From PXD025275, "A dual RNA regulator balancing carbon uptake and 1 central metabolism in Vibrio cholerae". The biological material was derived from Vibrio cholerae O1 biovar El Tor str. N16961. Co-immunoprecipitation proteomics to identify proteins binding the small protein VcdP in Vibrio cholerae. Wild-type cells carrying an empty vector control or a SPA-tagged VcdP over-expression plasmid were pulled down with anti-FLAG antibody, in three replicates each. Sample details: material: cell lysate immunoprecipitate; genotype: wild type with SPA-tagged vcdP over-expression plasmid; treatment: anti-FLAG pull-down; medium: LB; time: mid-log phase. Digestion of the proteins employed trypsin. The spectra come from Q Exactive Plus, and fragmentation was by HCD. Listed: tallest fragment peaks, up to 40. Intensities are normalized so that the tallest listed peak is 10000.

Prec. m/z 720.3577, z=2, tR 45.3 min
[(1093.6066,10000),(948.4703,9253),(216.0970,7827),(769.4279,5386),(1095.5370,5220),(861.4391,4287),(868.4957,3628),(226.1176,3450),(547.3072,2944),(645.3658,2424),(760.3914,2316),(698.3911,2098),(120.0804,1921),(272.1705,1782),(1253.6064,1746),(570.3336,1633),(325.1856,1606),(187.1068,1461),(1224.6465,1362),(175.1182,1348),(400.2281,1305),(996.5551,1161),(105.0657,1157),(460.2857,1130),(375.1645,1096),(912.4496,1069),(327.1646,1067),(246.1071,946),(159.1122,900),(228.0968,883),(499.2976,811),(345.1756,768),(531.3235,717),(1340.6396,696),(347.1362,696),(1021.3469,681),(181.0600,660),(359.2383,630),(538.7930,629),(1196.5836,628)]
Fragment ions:
mz,ion
120.0804,F immonium
159.1122,a2
175.1182,y1
187.1068,b2
226.1176,b3-H2O
228.0968,int. SGT-H2O
246.1071,int. SGT
327.1646,b4-H2O
345.1756,b4
359.2383,y3
460.2857,y4
531.3235,y5
645.3658,y6
760.3914,y7
861.4391,y8
948.4703,y9
1095.5370,y10
1196.5836,y11
1253.6064,y12
1340.6396,y13
Call: VSGTFSTDNATALR
Probability correct: 99%
Modified residues: none
Formula: C60H98N18O23
Matched intensity: 47%
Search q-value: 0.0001